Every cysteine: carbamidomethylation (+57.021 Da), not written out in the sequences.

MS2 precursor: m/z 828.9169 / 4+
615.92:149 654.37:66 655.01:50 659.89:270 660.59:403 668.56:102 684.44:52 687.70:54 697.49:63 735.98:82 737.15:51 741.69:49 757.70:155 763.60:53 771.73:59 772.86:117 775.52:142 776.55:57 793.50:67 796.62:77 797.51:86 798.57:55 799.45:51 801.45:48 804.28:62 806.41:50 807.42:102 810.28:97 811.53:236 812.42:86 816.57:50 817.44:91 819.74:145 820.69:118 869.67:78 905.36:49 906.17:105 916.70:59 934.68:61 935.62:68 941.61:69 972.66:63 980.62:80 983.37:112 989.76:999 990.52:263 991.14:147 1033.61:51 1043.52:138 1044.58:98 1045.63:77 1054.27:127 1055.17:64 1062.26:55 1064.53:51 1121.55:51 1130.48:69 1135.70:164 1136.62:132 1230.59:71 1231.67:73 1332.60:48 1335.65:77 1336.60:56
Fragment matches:
ion	m/z
y18(2+)	989.76
y20(2+)	1135.70
y20(3+)	757.70
b10	1043.52
y19(2+)	1054.27
b12(2+)	668.56
b10 isotope	1044.58
y7	797.51
b18(2+) or y18-18(2+)	980.62
y7 isotope	798.57
y6	684.44
Best hit: KSPPAYQDGVYEPAGQDRPNPFTISEIAHK
Match probability: 90%
Mods: none; Formula: C148H222N40O47; Matched intensity: 30%; Backbone bonds with an ion: 5 of 29; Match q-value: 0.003; Measured neutral mass: 3311.638 Da

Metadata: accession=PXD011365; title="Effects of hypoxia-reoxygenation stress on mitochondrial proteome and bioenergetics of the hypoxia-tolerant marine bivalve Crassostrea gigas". Taxon: Magallana gigas. Conditions of this sample: material: gill mitochondria; extract: phosphoprotein-enriched mitochondrial proteins. Protein digestion was performed with trypsin. Low-resolution MS/MS; allow 0.5 m/z on fragment masses.